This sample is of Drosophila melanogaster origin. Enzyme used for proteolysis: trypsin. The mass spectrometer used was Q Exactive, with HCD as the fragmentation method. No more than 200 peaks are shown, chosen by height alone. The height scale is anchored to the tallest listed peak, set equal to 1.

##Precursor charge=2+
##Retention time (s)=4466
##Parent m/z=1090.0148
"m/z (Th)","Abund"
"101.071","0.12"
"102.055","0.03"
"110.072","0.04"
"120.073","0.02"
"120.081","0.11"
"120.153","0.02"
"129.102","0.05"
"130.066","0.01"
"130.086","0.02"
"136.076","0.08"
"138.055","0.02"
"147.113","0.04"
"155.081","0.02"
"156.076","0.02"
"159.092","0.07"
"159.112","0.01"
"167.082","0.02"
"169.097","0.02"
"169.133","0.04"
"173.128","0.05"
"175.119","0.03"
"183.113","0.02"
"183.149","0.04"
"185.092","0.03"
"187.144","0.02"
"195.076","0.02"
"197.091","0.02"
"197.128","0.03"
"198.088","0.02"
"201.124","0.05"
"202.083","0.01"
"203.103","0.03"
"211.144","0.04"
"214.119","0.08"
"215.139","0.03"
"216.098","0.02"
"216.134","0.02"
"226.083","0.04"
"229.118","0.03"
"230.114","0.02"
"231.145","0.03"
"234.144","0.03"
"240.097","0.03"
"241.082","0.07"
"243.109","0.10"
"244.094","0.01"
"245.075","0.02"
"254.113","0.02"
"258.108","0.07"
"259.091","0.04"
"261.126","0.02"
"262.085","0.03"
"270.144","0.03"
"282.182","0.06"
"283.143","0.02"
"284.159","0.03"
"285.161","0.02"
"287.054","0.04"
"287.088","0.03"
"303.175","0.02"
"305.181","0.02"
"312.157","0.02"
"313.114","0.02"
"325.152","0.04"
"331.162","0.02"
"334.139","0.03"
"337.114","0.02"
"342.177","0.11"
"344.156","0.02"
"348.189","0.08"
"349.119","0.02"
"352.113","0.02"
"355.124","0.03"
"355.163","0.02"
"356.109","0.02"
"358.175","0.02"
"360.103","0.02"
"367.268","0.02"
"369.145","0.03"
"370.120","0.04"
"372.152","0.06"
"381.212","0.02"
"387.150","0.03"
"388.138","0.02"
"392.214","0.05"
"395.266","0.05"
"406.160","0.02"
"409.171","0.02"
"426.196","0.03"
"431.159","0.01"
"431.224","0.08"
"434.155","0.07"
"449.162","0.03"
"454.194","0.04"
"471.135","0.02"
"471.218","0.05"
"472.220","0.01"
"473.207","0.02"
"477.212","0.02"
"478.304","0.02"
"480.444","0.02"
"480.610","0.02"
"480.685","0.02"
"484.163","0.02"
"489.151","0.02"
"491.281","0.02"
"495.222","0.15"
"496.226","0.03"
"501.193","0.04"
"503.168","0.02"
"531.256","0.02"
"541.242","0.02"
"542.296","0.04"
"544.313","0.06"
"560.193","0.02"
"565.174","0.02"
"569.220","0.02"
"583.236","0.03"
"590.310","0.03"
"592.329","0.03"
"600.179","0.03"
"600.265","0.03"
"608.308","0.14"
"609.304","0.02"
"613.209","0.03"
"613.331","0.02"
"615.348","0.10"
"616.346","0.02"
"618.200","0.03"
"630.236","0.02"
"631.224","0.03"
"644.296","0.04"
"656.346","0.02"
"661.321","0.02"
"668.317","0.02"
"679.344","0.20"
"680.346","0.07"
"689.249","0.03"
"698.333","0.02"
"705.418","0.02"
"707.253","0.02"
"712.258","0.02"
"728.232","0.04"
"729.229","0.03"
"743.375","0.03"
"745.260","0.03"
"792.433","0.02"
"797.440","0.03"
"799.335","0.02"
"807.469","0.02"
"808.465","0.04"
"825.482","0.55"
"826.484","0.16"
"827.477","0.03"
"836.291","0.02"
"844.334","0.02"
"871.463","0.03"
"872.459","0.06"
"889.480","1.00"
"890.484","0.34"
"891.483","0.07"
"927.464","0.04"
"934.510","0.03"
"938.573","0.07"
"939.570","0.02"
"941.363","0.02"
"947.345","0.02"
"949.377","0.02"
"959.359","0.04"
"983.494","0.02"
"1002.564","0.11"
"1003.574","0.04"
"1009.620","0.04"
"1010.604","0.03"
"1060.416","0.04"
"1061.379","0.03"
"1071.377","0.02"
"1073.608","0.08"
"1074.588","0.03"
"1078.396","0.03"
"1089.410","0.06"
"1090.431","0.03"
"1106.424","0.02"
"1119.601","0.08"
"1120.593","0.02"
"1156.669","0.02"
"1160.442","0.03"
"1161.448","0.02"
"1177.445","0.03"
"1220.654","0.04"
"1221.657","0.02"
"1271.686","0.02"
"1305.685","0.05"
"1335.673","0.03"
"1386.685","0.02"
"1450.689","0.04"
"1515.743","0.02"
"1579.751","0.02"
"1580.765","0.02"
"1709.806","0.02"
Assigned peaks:
889.480 y8
825.482 y8-CH4SO
890.484 y8 M+1
679.344 y6
826.484 y8-CH4SO M+1
495.222 y4
608.308 y5
101.071 imm Q
120.081 imm F
342.177 b3
1002.564 y9
243.109 NQ internal
615.348 y6-CH4SO
348.189 y3
431.224 y4-CH4SO
214.119 b2
1073.608 y10
258.108 QE internal
891.483 y8 M+2
241.082 EE-H2O internal
938.573 y9-CH4SO
680.346 y6 M+1
372.152 NQE internal
544.313 y5-CH4SO
282.182 AIP internal
872.459 y8-NH3
471.218 b4
395.266 AIPI internal
129.102 y1-H2O
501.193 NQEE internal
259.091 EE internal
959.359 b8
1003.574 y9 M+1
325.152 b3-NH3
183.149 IP-CO internal
211.144 IP internal
147.113 y1
454.194 b4-NH3
496.226 y4 M+1
234.144 y2
871.463 y8-H2O
387.150 QEE internal
583.236 b5-NH3
600.265 b5
1160.442 b10-NH3
334.139 DFA internal
102.055 imm E
262.085 M(+15.99)N internal
240.097 QE-H2O internal
1579.751 y14
939.570 y9-CH4SO M+1
1106.424 b9
616.346 y6-CH4SO M+1
197.091 b2-NH3
844.334 b7
331.162 y3-NH3
1156.669 y11-CH4SO
388.138 EEE internal
1580.765 y14 M+1
130.086 y1-NH3
216.134 y2-H2O
792.433 y7
230.114 QE-CO internal
656.346 PIALM(+15.99)N internal
261.126 LM(+15.99) internal
1161.448 b10-NH3 M+1
245.075 ED internal
477.212 y4-H2O
349.119 M(+15.99)NS internal
360.103 EDD internal
202.083 NS internal
472.220 b4 M+1
Ranked matches:
* VNQEEEDDFAIPIALM(+15.99)NSK [0.99]
Mods: oxidation on M16
Chemical formula: C93H147N23O35S
Mass error: -0.0 ppm
Explained intensity: 61%
Measured neutral mass: 2178.015 Da